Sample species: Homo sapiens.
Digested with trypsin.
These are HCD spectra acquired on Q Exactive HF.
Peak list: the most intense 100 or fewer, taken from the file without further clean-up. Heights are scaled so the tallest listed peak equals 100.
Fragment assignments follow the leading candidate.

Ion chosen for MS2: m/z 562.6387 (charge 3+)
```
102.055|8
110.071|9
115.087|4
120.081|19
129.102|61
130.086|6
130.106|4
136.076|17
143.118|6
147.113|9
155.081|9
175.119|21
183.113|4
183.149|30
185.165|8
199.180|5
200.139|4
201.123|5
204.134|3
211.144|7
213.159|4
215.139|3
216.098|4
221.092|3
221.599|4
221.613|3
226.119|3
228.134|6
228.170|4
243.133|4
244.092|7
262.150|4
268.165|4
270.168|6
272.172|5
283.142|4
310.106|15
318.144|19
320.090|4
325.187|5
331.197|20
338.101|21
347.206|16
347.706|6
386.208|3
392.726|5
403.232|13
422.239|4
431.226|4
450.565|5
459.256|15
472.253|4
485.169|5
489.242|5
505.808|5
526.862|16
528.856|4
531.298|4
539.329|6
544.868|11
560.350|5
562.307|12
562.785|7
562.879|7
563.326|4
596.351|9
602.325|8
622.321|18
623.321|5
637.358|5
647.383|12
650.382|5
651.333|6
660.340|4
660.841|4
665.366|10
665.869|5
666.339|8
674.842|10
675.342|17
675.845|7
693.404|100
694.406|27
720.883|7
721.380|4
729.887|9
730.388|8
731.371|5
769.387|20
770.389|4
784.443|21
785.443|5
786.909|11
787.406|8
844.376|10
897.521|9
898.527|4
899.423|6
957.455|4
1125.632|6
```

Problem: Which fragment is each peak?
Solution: 175.119 = y(1) +R, 560.350 = y(5), 647.383 = y(6) +S, 784.443 = y(7) +H, 392.726 = y(7)^2, 897.521 = y(8) +L, 505.808 = y(9)^2 +L, 1125.632 = y(10) +D, 665.366 = y(12)^2 +GF, 729.887 = y(13)^2 +E, 786.909 = y(14)^2 +N, 228.134 = b(2) +IN, 720.883 = y(13)-H2O^2, 200.139 = a(2), 102.055 = imm E, 110.071 = imm H, 120.081 = imm F, 665.869 = y(12)^2+i, 721.380 = y(13)-H2O^2+i, 730.388 = y(13)^2+i, 785.443 = y(7)+i, 787.406 = y(14)^2+i, 898.527 = y(8)+i

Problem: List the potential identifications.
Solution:
#1 INEGFDLLHSGKSIR	99%

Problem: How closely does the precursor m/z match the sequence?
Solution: From the calculated m/z, 562.6372, an error of +2.7 ppm follows.